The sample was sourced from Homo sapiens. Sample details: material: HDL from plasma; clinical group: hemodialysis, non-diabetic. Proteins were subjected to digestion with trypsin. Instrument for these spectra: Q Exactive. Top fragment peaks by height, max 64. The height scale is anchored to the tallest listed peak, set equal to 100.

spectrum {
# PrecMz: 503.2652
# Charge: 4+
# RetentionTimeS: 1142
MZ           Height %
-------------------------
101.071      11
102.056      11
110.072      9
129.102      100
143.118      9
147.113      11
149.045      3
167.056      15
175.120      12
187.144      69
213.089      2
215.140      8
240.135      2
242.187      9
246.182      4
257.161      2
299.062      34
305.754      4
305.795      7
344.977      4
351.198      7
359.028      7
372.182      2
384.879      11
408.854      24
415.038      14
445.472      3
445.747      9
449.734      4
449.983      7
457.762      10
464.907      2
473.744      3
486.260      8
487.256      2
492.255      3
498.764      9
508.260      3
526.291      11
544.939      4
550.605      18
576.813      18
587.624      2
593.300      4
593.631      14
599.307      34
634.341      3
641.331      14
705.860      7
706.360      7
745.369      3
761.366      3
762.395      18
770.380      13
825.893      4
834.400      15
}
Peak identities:
187.144,a2
599.307,y14+++
576.813,y9++
834.400,y13++
641.331,y10++
770.380,y12++
175.120,y1
384.879,y9+++
526.291,y8++
102.056,immonium E
101.071,immonium Q
457.762,y7++
498.764,precursor-H2O++++
110.072,immonium H
215.140,b2
351.198,y8+++
706.360,y11++ isotope
449.983,y14++++ isotope
705.860,y11++
825.893,y13-NH3++
449.734,y14++++
761.366,y12-H2O++
257.161,y2-NH3
Possible sequences:
#1 TLKQEEETHIRNEQVR (prob. 99%)
Mods: none; Theoretical neutral mass: 2009.0290 Da; Precursor mass error: +1.3 ppm; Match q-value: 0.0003; Source protein: Platelet-activating factor acetylhydrolase (PLA2G7, Q13093); Position in protein: 208-223; Neutral mass: 2009.032 Da; Order not shown by the fragments: T1-L2, I10-V15